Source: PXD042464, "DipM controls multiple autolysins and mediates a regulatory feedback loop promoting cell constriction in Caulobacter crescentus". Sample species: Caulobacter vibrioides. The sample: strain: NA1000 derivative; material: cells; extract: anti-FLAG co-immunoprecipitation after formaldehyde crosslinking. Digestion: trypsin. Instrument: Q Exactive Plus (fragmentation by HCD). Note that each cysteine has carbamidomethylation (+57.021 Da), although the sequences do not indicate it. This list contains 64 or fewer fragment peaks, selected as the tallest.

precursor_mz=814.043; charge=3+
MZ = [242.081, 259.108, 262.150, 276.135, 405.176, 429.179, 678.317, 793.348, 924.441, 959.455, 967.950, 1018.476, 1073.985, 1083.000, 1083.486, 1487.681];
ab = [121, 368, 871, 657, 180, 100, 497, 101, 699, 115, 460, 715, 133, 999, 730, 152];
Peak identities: 262.150 is y_2 +SR | 678.317 is y_6 | 793.348 is y_7 +D | 924.441 is y_16^2+ | 967.950 is y_17^2+ +S | 1018.476 is y_18^2+ +T | 1083.000 is y_19^2+ +E | 276.135 is b_2 +FQ | 405.176 is b_3 +E | 1073.985 is y_19-H2O^2+ | 259.108 is b_2-NH3
Interpretation: FQETSPEGRPYNIQDFGPDSR
Reliability: strong, 90%
Modifications: none; Calculated mass: 2439.1091 Da; Matched intensity: 82%; From protein: Signal peptidase I (CCNA_01629, A0A0H3C8K1); Location: 159-179; Organism: Caulobacter vibrioides; Residues the ladder does not order: F1-Q2, P6-Q14, F16-D19, S20-R21